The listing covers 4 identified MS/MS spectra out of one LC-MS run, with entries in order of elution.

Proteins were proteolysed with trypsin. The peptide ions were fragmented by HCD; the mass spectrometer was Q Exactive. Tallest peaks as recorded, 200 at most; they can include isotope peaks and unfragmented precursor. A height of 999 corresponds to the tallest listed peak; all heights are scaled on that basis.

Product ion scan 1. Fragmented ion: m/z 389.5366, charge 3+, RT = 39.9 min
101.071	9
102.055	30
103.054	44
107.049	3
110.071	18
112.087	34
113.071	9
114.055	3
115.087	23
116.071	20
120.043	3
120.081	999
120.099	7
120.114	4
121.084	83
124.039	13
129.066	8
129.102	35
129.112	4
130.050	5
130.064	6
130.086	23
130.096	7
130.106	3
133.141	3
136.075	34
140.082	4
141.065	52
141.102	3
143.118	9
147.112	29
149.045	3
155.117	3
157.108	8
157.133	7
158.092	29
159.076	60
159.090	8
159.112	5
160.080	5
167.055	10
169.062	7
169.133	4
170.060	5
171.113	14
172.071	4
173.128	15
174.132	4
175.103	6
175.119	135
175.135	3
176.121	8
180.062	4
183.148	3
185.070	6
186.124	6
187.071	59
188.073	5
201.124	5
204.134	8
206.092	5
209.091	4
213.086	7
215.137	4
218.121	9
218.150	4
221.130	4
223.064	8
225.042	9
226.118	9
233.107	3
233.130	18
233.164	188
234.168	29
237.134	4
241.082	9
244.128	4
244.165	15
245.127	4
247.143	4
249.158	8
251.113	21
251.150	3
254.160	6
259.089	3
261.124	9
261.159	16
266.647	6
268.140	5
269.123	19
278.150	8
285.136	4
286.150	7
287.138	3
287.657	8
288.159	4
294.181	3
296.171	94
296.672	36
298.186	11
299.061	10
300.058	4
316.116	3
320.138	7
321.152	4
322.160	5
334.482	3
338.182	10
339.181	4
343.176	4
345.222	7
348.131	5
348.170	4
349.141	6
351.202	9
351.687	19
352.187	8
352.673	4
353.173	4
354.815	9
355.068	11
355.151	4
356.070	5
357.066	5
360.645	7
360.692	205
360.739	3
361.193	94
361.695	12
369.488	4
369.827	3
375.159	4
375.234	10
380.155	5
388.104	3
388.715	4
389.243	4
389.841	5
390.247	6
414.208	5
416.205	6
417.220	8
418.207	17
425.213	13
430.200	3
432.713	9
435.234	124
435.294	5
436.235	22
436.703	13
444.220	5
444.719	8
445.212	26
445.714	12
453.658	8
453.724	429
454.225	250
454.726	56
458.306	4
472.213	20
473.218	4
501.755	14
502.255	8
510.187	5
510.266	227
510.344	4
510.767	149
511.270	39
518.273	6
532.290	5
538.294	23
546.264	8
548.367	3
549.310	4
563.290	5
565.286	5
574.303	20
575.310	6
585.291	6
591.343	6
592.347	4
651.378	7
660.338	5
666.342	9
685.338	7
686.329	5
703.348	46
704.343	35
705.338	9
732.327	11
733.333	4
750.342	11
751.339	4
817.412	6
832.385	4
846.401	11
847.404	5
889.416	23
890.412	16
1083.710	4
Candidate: FLGEERPYR
Match probability: 0.99
Error: -0.0 ppm | Share of listed intensity explained: 78% | Bond coverage: 8 of 8 | Neutral mass: 1165.588 Da
Assigned peaks: 120.081 -> immonium F | 453.724 -> y7^2+ | 454.225 -> y7^2+ isotope | 510.266 -> y8^2+ | 360.692 -> y5^2+ | 233.164 -> a2 | 510.767 -> y8^2+ isotope | 175.119 -> y1 | 435.234 -> y3 | 296.171 -> y4^2+ | 361.193 -> y5^2+ isotope | 121.084 -> immonium F isotope | 159.076 -> int GE-CO | 187.071 -> int GE | 454.726 -> y7^2+ 2nd isotope | 703.348 -> y5-NH3 | 511.270 -> y8^2+ 2nd isotope | 296.672 -> y4^2+ isotope | 112.087 -> immonium R-NH3 | 136.075 -> immonium Y | 102.055 -> immonium E | 158.092 -> y1-NH3 | 234.168 -> a2 isotope | 445.212 -> y7-NH3^2+ | 889.416 -> y7-NH3 | 436.235 -> y3 isotope | 472.213 -> int GEER | 574.303 -> y4-NH3 | 351.687 -> y5-H2O^2+ | 233.130 -> int PY-CO | 418.207 -> y3-NH3 | 261.159 -> b2 | 501.755 -> y8-NH3^2+ | 171.113 -> int LG | 425.213 -> y6^2+ | 445.714 -> y7-NH3^2+ isotope | 361.695 -> y5^2+ 2nd isotope | 338.182 -> y2 | 261.124 -> int PY | 218.121 -> y3^2+ | 143.118 -> int LG-CO | 444.719 -> y7-H2O^2+ | 352.187 -> y5-H2O^2+ isotope | 287.657 -> y4-NH3^2+ | 157.108 -> y1-H2O | 176.121 -> y1 isotope | 417.220 -> y3-H2O | 546.264 -> int ERPY | 502.255 -> y8-NH3^2+ isotope | 286.150 -> int ER | 169.062 -> int GE-H2O | 416.205 -> y6-H2O^2+ | 575.310 -> y4-NH3 isotope | 254.160 -> int RP | 188.073 -> int GE isotope | 268.140 -> int ER-H2O | 160.080 -> int GE-CO isotope | 321.152 -> y2-NH3 | 129.112 -> immonium R | 288.159 -> y4-NH3^2+ isotope | 473.218 -> int GEER isotope | 832.385 -> y6-NH3

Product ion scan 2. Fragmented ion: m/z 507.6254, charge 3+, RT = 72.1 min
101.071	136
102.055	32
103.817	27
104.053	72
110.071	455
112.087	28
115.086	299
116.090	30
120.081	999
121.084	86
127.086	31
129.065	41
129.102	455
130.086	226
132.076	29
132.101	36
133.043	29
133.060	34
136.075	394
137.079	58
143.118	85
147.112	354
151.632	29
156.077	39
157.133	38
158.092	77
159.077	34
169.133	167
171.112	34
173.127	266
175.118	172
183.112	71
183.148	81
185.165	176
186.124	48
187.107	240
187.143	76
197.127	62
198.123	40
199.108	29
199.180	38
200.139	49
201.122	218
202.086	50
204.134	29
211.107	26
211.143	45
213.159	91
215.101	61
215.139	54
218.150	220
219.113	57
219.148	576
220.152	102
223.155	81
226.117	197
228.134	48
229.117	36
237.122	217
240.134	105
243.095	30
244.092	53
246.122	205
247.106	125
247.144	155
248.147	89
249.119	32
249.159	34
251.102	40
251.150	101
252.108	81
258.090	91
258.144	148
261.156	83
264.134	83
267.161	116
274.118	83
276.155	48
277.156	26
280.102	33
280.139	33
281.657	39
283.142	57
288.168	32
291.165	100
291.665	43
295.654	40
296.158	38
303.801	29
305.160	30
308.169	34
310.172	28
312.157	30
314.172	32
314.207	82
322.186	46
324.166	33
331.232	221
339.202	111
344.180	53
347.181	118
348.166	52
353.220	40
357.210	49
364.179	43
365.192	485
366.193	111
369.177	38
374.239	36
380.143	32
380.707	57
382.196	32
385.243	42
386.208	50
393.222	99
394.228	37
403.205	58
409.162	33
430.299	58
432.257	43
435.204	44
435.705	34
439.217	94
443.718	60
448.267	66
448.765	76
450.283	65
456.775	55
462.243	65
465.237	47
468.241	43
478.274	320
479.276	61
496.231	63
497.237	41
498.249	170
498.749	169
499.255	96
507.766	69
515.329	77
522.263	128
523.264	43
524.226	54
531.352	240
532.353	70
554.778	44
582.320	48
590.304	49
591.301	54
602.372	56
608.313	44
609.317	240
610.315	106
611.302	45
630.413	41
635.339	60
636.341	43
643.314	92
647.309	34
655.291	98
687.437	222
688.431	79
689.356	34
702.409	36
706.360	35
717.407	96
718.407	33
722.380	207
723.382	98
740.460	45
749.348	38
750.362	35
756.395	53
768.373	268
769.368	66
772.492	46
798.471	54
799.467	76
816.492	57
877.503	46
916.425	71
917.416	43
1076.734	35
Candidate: LNHIMPQGVTVLAK
Match probability: 0.99
Error: -0.1 ppm | Share of listed intensity explained: 32% | Bond coverage: 12 of 13 | Neutral mass: 1519.854 Da
Assigned peaks: 365.192 -> b3 | 129.102 -> y1-H2O | 110.071 -> immonium H | 147.112 -> y1 | 478.274 -> b4 | 609.317 -> b5 | 531.352 -> y5 | 130.086 -> y1-NH3 | 687.437 -> y7 | 331.232 -> y3 | 218.150 -> y2 | 201.122 -> y2-NH3 | 258.144 -> int GVT | 101.071 -> immonium Q | 347.181 -> b3-H2O | 366.193 -> b3 isotope | 610.315 -> b5 isotope | 240.134 -> int GVT-H2O | 314.207 -> y3-NH3 | 104.053 -> immonium M | 532.353 -> y5 isotope | 448.267 -> y9-NH3^2+ | 450.283 -> a4 | 496.231 -> int NHIM | 479.276 -> b4 isotope | 430.299 -> y4 | 456.775 -> y9^2+ | 798.471 -> y8-NH3 | 591.301 -> b5-H2O | 348.166 -> b3-NH3 | 200.139 -> a2 | 357.210 -> int GVTV | 228.134 -> b2 | 582.320 -> int PQGVTV | 385.243 -> int TVLA | 630.413 -> y6 | 497.237 -> int NHIM isotope | 706.360 -> b6 | 305.160 -> b5^2+ | 211.107 -> b2-NH3

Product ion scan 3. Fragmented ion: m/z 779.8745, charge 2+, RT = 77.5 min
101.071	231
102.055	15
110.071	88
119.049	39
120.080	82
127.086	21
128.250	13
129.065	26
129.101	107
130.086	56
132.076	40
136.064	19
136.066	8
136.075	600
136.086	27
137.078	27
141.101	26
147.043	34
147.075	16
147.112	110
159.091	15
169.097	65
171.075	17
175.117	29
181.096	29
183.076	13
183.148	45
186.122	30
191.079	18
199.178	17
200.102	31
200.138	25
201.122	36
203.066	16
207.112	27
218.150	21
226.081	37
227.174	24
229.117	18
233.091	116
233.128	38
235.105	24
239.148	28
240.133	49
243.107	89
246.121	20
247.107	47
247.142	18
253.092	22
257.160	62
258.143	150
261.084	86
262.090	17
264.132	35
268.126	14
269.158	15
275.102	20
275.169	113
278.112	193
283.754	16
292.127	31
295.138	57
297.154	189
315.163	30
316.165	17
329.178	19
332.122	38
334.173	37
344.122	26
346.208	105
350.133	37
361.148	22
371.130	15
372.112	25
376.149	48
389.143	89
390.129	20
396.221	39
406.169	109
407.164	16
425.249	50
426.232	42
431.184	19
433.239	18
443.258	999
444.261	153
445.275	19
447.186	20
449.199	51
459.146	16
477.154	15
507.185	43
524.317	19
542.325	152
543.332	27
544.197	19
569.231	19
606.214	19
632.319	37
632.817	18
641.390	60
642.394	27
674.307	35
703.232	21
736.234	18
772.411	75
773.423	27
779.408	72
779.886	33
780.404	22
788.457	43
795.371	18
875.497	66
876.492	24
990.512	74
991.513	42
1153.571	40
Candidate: YNQYDSFVVPAQK
Match probability: 0.99
Error: -7.6 ppm | Share of listed intensity explained: 72% | Bond coverage: 11 of 12 | Neutral mass: 1557.734 Da
Assigned peaks: 443.258 -> y4 | 136.075 -> immonium Y | 101.071 -> immonium Q | 278.112 -> b2 | 297.154 -> int PAQ | 444.261 -> y4 isotope | 542.325 -> y5 | 258.143 -> y2-NH3 | 275.169 -> y2 | 147.112 -> y1 | 406.169 -> b3 | 129.101 -> y1-H2O | 346.208 -> y3 | 243.107 -> int NQ | 389.143 -> b3-NH3 | 261.084 -> b2-NH3 | 120.080 -> immonium F | 990.512 -> y9 | 875.497 -> y8 | 169.097 -> int PA | 257.160 -> y2-H2O | 641.390 -> y6 | 130.086 -> y1-NH3 | 449.199 -> int DSFV | 425.249 -> y4-H2O | 788.457 -> y7 | 426.232 -> y4-NH3 | 991.513 -> y9 isotope | 1153.571 -> y10 | 396.221 -> int VPAQ | 332.122 -> int DSF-H2O | 334.173 -> int SFV | 350.133 -> int DSF | 632.319 -> y11-H2O^2+ | 264.132 -> int QY-CO | 200.102 -> int AQ | 292.127 -> int QY | 543.332 -> y5 isotope | 137.078 -> immonium Y isotope | 642.394 -> y6 isotope | 207.112 -> int SF-CO | 141.101 -> int PA-CO | 235.105 -> int SF | 569.231 -> b4 | 329.178 -> y3-NH3 | 632.817 -> y11-H2O^2+ isotope | 247.142 -> int FV | 433.239 -> int SFVV | 262.090 -> b2-NH3 isotope | 316.165 -> int SFV-H2O | 203.066 -> int DS

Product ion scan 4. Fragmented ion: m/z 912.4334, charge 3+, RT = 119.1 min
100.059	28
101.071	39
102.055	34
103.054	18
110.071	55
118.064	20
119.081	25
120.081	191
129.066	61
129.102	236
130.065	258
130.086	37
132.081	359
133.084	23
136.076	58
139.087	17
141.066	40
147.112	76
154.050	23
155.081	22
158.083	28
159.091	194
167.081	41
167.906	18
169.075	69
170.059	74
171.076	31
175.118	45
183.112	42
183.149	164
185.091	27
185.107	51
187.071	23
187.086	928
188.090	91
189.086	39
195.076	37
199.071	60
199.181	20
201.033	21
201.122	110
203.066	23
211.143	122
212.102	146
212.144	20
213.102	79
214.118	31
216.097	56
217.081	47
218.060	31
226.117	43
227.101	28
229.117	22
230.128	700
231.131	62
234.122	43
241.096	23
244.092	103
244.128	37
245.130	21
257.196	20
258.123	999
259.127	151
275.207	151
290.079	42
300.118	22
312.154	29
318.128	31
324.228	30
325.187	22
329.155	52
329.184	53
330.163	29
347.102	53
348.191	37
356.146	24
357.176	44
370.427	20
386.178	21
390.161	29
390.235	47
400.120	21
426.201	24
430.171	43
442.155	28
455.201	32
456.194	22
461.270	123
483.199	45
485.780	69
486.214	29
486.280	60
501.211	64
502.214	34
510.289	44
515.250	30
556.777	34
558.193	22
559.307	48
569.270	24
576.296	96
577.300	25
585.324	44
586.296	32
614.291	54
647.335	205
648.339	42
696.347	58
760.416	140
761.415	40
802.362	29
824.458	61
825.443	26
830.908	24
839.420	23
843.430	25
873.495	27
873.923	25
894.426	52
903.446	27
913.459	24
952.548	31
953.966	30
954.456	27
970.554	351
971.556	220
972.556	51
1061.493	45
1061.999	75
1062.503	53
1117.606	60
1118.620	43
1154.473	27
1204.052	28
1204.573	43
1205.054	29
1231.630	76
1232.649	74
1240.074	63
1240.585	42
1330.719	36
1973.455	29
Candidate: AWAGDISETQGC(+57.02)EVNFPIIADADKK
Match probability: 0.99
Error: -4.6 ppm | Share of listed intensity explained: 61% | Bond coverage: 16 of 24 | Neutral mass: 2734.278 Da
Assigned peaks: 258.123 -> b2 | 230.128 -> a2 | 970.554 -> y9 | 129.102 -> y1-H2O | 971.556 -> y9 isotope | 647.335 -> y6 | 159.091 -> immonium W | 120.081 -> immonium F | 183.149 -> int PI-CO | 259.127 -> b2 isotope | 275.207 -> y2 | 760.416 -> y7 | 461.270 -> y4 | 211.143 -> int PI | 201.122 -> int IS | 244.092 -> int AGD | 576.296 -> y5 | 147.112 -> y1 | 1061.999 -> y19^2+ isotope | 485.780 -> y9^2+ | 501.211 -> b5 | 231.131 -> a2 isotope | 129.066 -> int AG | 486.280 -> y9^2+ isotope | 199.071 -> int SE-H2O | 1117.606 -> y10 | 614.291 -> b6 | 1062.503 -> y19^2+ 2nd isotope | 347.102 -> int GC(+57.02)E | 329.155 -> b3 | 894.426 -> y16-NH3^2+ | 972.556 -> y9 2nd isotope | 559.307 -> y10^2+ | 217.081 -> int SE | 390.235 -> y3 | 1061.493 -> y19^2+ | 483.199 -> b5-H2O | 357.176 -> int AGDI | 510.289 -> int PIIAD | 430.171 -> int WAGD | 648.339 -> y6 isotope | 183.112 -> int IS-H2O | 290.079 -> int C(+57.02)E | 761.415 -> y7 isotope | 101.071 -> immonium Q | 189.086 -> int SE-CO | 130.086 -> y1-NH3 | 244.128 -> int DK | 1330.719 -> y12 | 102.055 -> immonium E | 502.214 -> b5 isotope | 586.296 -> a6 | 952.548 -> y9-H2O | 214.118 -> int VN | 318.128 -> int SET | 218.060 -> int GC(+57.02) | 324.228 -> int PII | 312.154 -> int ISE-H2O | 330.163 -> int ISE | 1204.052 -> y22^2+ | 873.495 -> y8 | 577.300 -> y5 isotope | 187.071 -> int AD | 229.117 -> int DI | 300.118 -> int SET-H2O | 245.130 -> int FP | 386.178 -> b4 | 257.196 -> y2-H2O | 212.144 -> int PI isotope